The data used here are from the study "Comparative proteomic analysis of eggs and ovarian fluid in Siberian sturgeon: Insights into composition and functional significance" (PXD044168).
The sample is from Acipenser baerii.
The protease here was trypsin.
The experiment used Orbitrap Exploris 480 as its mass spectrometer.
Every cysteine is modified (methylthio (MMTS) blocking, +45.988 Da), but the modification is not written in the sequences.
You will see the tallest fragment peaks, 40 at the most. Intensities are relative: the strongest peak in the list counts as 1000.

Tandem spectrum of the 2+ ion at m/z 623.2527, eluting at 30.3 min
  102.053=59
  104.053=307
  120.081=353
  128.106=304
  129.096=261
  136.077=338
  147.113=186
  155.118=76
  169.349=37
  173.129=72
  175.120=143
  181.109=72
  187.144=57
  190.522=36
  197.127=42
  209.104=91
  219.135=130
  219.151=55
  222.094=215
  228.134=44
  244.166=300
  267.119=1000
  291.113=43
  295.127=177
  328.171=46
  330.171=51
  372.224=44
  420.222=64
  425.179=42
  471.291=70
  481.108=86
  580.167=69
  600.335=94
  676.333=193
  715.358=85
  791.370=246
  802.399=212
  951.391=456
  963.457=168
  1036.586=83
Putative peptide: MYCSDEVQPK
Assignment confidence: 0.99
Mass error: +2.6 ppm
Intensity explained: 50%
Cleavages seen: 8 of 9
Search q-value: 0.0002
Source protein: DNA replication licensing factor MCM6 (AOXY_G3811, A0AAD8GG91)
Observed mass: 1244.491 Da
Residues the ladder does not order: M1-Y2
Ions assigned:
y(1)+: 147.113
y(2)+: 244.166
y(3)+: 372.224
y(4)+: 471.291
y(5)+: 600.335
y(6)+: 715.358
y(7)+: 802.399
y(8)+: 951.391
a(2)+: 267.119
internal VQ: 228.134
internal CSDE: 481.108
imm M: 104.053
imm Y: 136.077